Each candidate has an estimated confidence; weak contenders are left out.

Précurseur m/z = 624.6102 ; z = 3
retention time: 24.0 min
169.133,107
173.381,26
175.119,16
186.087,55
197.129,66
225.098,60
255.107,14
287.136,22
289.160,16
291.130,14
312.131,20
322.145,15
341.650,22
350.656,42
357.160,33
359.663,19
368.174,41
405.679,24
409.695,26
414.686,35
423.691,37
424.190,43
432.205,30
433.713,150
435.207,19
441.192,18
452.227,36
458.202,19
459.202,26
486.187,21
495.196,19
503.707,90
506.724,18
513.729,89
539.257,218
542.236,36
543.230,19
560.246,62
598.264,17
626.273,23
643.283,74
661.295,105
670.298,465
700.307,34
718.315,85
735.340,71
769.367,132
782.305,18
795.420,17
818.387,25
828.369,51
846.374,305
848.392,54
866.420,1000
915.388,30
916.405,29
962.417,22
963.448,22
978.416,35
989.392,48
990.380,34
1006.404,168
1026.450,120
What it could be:
- SHSFTTGQC[Carbamidomethyl]PVMSYNR	0.99
Modified residues: carbamidomethylation on C9; Chemical formula: C78H118N24O26S2; Theoretical neutral mass: 1870.8091 Da; Backbone bonds with an ion: 14 of 15; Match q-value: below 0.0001; Protein: Glutathione-independent formaldehyde dehydrogenase (fdhA, A0A0D8FW21); Measured neutral mass: 1870.809 Da; Order not fixed by the main ion series: S1-H2
Peak identities: 175.119 = y1, 289.160 = y2, 452.227 = y3, 539.257 = y4, 670.298 = y5, 769.367 = y6, 866.420 = y7, 433.713 = y7 2+, 1026.450 = y8, 513.729 = y8 2+, 225.098 = b2, 312.131 = b3, 459.202 = b4, 560.246 = b5, 661.295 = b6, 718.315 = b7, 359.663 = b7 2+, 846.374 = b8, 423.691 = b8 2+, 1006.404 = b9, 503.707 = b9 2+, 441.192 = b4-H2O, 542.236 = b5-H2O, 643.283 = b6-H2O, 322.145 = b6-H2O 2+, 700.307 = b7-H2O, 350.656 = b7-H2O 2+, 828.369 = b8-H2O, 414.686 = b8-H2O 2+, 495.196 = b9-NH3 2+, 543.230 = b10-H2O 2+, 978.416 = a9, 169.133 = internal-PV-CO, 186.087 = internal-GQ, 197.129 = internal-PV, 287.136 = internal-TGQ, 357.160 = internal-C[Carbamidomethyl]PV

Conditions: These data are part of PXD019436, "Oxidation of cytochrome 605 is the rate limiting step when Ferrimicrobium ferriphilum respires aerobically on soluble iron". Sample species: Ferrimicrobium acidiphilum DSM 19497. Cells lysed in 1% SDS with sonication, reduced with TCEP, alkylated with iodoacetamide, chloroform-methanol precipitated, trypsin digested, SepPak cleaned, basic reverse phase fractionated into 12 fractions; nano C18 LC on Orbitrap Fusion, DDA HCD. Sample details: strain: DSM 19497; material: cells. Cleaved with trypsin. Recorded with HCD fragmentation (instrument: Orbitrap Fusion).